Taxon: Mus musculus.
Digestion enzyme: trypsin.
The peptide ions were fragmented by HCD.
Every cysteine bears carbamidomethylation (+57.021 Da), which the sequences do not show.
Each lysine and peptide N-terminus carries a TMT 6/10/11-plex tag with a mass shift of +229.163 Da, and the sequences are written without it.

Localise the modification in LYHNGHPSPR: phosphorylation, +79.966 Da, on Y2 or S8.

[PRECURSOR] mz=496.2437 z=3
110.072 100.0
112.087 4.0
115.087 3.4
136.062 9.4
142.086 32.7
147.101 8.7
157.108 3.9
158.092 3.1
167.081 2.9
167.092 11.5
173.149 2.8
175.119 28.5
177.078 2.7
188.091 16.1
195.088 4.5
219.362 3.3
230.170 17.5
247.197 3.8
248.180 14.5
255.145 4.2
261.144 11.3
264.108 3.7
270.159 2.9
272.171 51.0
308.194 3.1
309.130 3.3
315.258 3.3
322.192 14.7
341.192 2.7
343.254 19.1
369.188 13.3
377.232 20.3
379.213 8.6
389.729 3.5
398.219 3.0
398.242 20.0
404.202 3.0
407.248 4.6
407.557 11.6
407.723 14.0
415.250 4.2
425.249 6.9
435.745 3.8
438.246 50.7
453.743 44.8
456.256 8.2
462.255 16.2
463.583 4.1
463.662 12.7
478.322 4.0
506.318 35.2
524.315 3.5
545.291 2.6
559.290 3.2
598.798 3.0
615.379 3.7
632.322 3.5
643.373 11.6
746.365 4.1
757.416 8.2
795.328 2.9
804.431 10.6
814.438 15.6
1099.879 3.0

There is a fit between b3^2 at 322.192, b2 at 506.318 and b5 at 814.438 and S8, and none between b3^2 at 322.192, b2 at 506.318 and b5 at 814.438 and Y2. Site: S8. Peptide: LYHNGHPS[+79.9663]PR.

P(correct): 99%
Peaks accounted for: 110.072 is imm. H, 112.087 is imm. R-NH3, 157.108 is y1-H2O, 158.092 is y1-NH3, 167.092 is internal-GH-CO, 175.119 is y1, 195.088 is internal-GH, 230.170 is intact tag, 255.145 is y2-NH3, 272.171 is y2, 309.130 is internal-HNG, 315.258 is a1, 322.192 is b3^2, 341.192 is y3-H3PO4, 343.254 is b1, 379.213 is b4^2, 407.723 is b5^2, 438.246 is y4-H3PO4, 463.583 is p-H3PO4^3, 478.322 is a2, 506.318 is b2, 559.290 is b8-H3PO4^2, 615.379 is a3, 632.322 is y6-H3PO4, 643.373 is b3, 746.365 is y7-H3PO4, 757.416 is b4, 814.438 is b5